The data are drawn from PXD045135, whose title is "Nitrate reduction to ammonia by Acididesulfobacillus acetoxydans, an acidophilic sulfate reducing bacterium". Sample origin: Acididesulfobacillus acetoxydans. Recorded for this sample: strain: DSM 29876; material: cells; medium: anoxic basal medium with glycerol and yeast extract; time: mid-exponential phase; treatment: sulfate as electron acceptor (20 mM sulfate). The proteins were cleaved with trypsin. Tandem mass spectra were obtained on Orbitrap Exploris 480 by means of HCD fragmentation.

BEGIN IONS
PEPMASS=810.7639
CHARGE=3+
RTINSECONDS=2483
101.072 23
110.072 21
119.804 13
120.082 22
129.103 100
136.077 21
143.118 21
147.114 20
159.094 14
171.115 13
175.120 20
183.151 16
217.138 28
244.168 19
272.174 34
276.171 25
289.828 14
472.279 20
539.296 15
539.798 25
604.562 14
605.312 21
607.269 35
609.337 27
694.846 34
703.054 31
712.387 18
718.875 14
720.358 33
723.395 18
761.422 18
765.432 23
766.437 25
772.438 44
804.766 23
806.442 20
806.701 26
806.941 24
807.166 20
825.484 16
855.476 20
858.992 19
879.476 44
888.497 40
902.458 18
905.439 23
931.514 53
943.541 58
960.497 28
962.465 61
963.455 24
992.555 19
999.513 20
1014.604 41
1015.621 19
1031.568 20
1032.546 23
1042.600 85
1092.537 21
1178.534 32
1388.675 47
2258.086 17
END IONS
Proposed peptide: VLVRVDFNVPLSEGGQITDDTR
ID confidence: 0.90
Modifications: none; Chemical formula: C105H172N30O36; Mass error: +6.1 ppm; Bond coverage: 9 of 21; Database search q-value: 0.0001; Protein's organism: Acididesulfobacillus acetoxydans
Annotation:
- 175.120: y1
- 276.171: y2
- 607.269: y5
- 720.358: y6
- 905.439: y8
- 962.465: y9
- 1178.534: y11
- 1388.675: y13
- 694.846: y13^2
- 943.541: b8
- 472.279: b8^2
- 1042.600: b9
- 804.766: p-H2O^3
- 101.072: Q immonium
- 120.082: F immonium
Probable second peptide in the scan: RIETPLTHEMVAGLKAGDNVLINGVVYTAR, charge 4, m/z 810.19; its peaks: y5 609.337, y7 765.432, y8 879.476, y9 992.555